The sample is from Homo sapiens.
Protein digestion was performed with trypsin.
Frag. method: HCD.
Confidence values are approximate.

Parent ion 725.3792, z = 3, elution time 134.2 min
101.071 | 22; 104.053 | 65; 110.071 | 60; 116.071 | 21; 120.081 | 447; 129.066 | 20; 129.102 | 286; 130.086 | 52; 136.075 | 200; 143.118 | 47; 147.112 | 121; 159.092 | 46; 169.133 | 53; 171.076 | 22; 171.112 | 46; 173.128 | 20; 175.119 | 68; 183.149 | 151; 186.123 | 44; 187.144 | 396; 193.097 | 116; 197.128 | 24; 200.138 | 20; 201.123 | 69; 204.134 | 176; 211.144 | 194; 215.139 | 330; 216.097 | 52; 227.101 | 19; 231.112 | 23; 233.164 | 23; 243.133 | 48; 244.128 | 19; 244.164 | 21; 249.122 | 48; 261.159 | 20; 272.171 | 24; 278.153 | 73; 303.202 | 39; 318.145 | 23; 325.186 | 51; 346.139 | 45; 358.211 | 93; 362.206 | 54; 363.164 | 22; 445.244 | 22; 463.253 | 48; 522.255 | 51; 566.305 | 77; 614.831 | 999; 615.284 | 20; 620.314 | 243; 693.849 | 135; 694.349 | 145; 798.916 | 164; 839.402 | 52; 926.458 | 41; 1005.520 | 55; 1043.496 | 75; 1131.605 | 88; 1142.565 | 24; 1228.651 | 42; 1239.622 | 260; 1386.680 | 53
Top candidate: TLFTNPIFPVGFSTGHNAPR selected as M+1
Certainty: 0.90
Alternatives: -
Mods: none | Molecular formula: C101H149N27O27 | Explained intensity: 44% | Backbone bonds with an ion: 11 of 19 | Protein: Ligand-dependent nuclear receptor-interacting factor 1 (LRIF1, Q5T3J3) | Residues: 471-490 | Species: Homo sapiens | Observed mass: 2173.116 Da (M+1 peak)
Fragment ions: {"175.119": "y1", "272.171": "y2", "839.402": "y8", "1043.496": "y10", "522.255": "y10(2+)", "1142.565": "y11", "1239.622": "y12", "620.314": "y12(2+)", "1386.680": "y13", "693.849": "y13(2+)", "798.916": "y15(2+)", "215.139": "b2", "362.206": "b3", "463.253": "b4", "197.128": "b2-H2O", "445.244": "b4-H2O", "187.144": "a2", "325.186": "int NPI", "358.211": "int PIF", "363.164": "int FTN", "110.071": "imm H", "120.081": "imm F", "694.349": "y13(2+) iso1"}
Likely interfering peptide: GYPPEDIFNLVGK, 2+, precursor 724.88. Ions: y1 147.112, y2 204.134, y3 303.202, b3 318.145, y10 1131.605, y11 1228.651